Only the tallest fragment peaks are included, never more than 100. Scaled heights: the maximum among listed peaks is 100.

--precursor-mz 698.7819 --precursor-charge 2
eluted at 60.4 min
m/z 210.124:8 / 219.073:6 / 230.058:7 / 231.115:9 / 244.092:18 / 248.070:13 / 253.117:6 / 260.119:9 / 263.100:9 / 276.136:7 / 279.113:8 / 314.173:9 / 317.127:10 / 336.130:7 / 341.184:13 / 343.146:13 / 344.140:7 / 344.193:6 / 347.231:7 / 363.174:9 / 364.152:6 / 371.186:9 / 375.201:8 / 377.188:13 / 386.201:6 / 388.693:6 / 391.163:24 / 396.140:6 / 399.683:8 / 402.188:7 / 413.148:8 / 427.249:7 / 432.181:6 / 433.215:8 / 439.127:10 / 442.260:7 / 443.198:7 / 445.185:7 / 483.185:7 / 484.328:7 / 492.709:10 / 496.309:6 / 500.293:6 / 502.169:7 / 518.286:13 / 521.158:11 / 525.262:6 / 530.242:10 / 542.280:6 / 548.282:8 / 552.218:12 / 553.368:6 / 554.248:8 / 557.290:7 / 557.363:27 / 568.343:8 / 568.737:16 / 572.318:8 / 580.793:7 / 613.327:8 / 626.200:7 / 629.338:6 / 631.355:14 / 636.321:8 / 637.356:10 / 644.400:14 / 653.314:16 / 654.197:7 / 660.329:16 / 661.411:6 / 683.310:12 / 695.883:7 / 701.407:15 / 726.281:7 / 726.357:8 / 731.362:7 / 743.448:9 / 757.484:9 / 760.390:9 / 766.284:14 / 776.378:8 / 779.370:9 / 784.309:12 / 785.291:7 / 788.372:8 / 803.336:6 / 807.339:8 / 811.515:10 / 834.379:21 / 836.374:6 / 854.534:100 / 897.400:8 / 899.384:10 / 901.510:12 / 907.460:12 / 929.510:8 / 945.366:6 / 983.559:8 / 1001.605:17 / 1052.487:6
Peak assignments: 253.117 (y2), 413.148 (y3), 439.127 (b3), 726.357 (y6), 766.284 (b6-H2O), 784.309 (b6), 897.400 (b7)
Candidate sequences: {"YC[Carbamidomethyl]DMTLLSC[Carbamidomethyl]AY": "75%"}
Neutral mass: 1395.549 Da

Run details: The sample is from Arabidopsis thaliana. The sample: extract: IgG bead affinity purification, in-gel tryptic digest. The protease here was trypsin. MS/MS acquired on maXis.